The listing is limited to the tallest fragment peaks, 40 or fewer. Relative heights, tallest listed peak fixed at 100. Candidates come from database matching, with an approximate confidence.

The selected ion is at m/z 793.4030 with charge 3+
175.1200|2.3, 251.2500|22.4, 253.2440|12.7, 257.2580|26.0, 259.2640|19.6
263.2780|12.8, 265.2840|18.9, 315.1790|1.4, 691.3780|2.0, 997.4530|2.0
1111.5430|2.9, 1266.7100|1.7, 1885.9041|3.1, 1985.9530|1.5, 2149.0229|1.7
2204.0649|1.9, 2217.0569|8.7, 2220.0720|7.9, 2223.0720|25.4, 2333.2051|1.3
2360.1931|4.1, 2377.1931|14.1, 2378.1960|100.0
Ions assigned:
175.12	y1 +R
997.45	y10
1885.90	y15
1266.71	b6
691.38	b7²⁺ +D
2204.06	b16
2378.20	prec
Leading candidate: (tmtpro)-STPK(tmtpro)EDDSSASTSQSSR (high, 90%)
Mods: a TMTpro tag on the N-terminus and a TMTpro tag on K4
Elemental formula: C83[13C]14H162N24[15N]4O40
Share of listed intensity explained: 38%
Backbone bonds with an ion: 4 of 16
Protein match: Eukaryotic translation initiation factor 4B (Eif4b, G3IH96)
Position in protein: 340-356
Taxon: Cricetulus griseus
Measured neutral mass: 2377.187 Da
Order not fixed by the main ion series: S1-T2, P3-D6, S8-S16

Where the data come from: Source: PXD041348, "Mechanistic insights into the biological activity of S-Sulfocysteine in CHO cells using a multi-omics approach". Origin (species): Cricetulus griseus. Recorded for this sample: run type: fraction series; strain: CHO-K1 GS; material: cells; extract: tryptic peptides, high pH reversed-phase fraction; fraction: fraction 2. Proteins were cut into peptides with trypsin. Spectra were acquired on timsTOF Pro.